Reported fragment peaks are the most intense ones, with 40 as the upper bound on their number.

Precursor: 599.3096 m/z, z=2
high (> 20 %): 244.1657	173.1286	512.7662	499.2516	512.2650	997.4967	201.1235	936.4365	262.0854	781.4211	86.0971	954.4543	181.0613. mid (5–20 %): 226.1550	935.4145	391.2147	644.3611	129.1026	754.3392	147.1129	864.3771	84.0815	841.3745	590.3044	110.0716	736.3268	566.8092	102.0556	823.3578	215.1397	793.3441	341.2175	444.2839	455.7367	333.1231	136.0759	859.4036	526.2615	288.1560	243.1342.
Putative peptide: SISEHAESLPK (prob. 99%)
Modifications: none; Calculated monoisotopic mass: 1196.6037 Da; Explained intensity: 71%; Bond coverage: 8 of 10; Termini: one end was not made by the enzyme
Ions assigned:
- 147.1129: y1
- 244.1657: y2
- 444.2839: y4
- 644.3611: y6
- 781.4211: y7
- 391.2147: y7++
- 455.7367: y8++
- 997.4967: y9
- 499.2516: y9++
- 201.1235: b2
- 288.1560: b3
- 754.3392: b7
- 841.3745: b8
- 954.4543: b9
- 526.2615: b10++
- 129.1026: y1-H2O
- 226.1550: y2-H2O
- 736.3268: b7-H2O
- 823.3578: b8-H2O
- 936.4365: b9-H2O
- 173.1286: a2
- 590.3044: parent-H2O++
- 84.0815: immonium K-NH3
- 86.0971: immonium L/I
- 102.0556: immonium E
- 110.0716: immonium H

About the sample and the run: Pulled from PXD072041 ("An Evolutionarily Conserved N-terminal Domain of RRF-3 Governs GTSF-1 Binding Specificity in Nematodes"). Species listed for the study: Caenorhabditis briggsae and Pristionchus pacificus. The digest was prepared with trypsin. MS2 spectra: HCD, acquired on Q Exactive Plus.